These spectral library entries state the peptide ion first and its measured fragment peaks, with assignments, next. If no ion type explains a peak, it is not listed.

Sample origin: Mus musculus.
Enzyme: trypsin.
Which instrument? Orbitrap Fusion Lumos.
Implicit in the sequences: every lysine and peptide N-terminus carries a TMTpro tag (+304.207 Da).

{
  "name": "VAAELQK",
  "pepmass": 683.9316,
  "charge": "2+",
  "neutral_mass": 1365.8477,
  "mass_to_charge": [305.214, 371.192, 404.282, 447.325, 451.319, 475.319, 518.363, 546.357, 561.367, 562.350, 579.378, 674.924, 692.462, 760.486, 788.482, 803.487, 821.504, 875.522, 888.546, 892.541, 916.542],
  "i": [56, 3, 4, 13, 100, 80, 5, 57, 7, 12, 55, 7, 55, 8, 66, 5, 34, 3, 7, 58, 54],
  "ion": ["cleaved tag", "ELQ internal", "b(1)", "a(2)", "y(1)", "b(2)", "a(3)", "b(3)", "y(2)-H2O", "y(2)-NH3", "y(2)", "parent-H2O(2+)", "y(3)", "a(5)", "b(5)", "y(4)-H2O", "y(4)", "y(5)-NH3", "a(6)", "y(5)", "b(6)"]
}
Certainty: probable

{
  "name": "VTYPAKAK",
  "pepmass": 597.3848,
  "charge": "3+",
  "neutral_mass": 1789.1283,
  "mass_to_charge": [305.214, 376.287, 404.283, 451.319, 505.331, 522.356, 640.397, 650.385, 668.393, 836.484, 1122.749, 1268.788, 1285.808, 1286.815, 1386.858],
  "i": [90, 42, 100, 86, 40, 36, 12, 13, 42, 7, 68, 11, 11, 12, 17],
  "ion": ["cleaved tag", "a(1)", "b(1)", "y(1)", "b(2)", "y(2)", "a(3)", "b(3)-H2O", "b(3)", "b(5)", "y(5)", "b(6)", "y(6)", "y(6) M+1", "y(7)"]
}
Certainty: confident

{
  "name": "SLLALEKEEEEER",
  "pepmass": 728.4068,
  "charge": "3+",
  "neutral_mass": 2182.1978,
  "mass_to_charge": [158.092, 175.119, 304.161, 305.214, 392.246, 433.205, 477.339, 505.330, 562.247, 618.415, 689.452, 691.291, 746.963, 783.401, 802.535, 820.333, 839.941, 931.580, 1252.638, 1381.673, 1494.766, 1565.800, 1678.887, 1880.036],
  "i": [12, 100, 57, 48, 43, 29, 10, 39, 29, 34, 51, 18, 16, 9, 17, 23, 8, 20, 23, 16, 18, 30, 17, 30],
  "ion": ["y(1)-NH3", "y(1)", "y(2)", "cleaved tag", "b(1)", "y(3)", "a(2)", "b(2)", "y(4)", "b(3)", "b(4)", "y(5)", "b(8)(2+)", "y(10)(2+)", "b(5)", "y(6)", "y(11)(2+)", "b(6)", "y(7)", "y(8)", "y(9)", "y(10)", "y(11)", "b(11)"]
}
Certainty: confident

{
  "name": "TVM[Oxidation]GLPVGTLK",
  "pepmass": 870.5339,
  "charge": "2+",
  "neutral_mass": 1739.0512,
  "mass_to_charge": [305.214, 406.262, 451.320, 477.335, 505.330, 564.404, 645.390, 652.363, 709.387, 722.473, 758.473, 794.478, 821.546, 822.471, 900.583, 918.593, 954.588, 1088.701, 1171.735],
  "i": [27, 26, 66, 32, 19, 18, 18, 9, 19, 25, 41, 22, 7, 33, 9, 100, 9, 13, 9],
  "ion": ["cleaved tag", "b(1)", "y(1)", "a(2)", "b(2)", "y(2)", "b(4)-CH4SO", "b(3)", "b(4)", "y(4)", "b(5)-CH4SO", "a(5)", "y(5)", "b(5)", "y(6)-H2O", "y(6)", "b(7)-CH4SO", "y(8)", "y(9)-CH4SO"]
}
Certainty: confident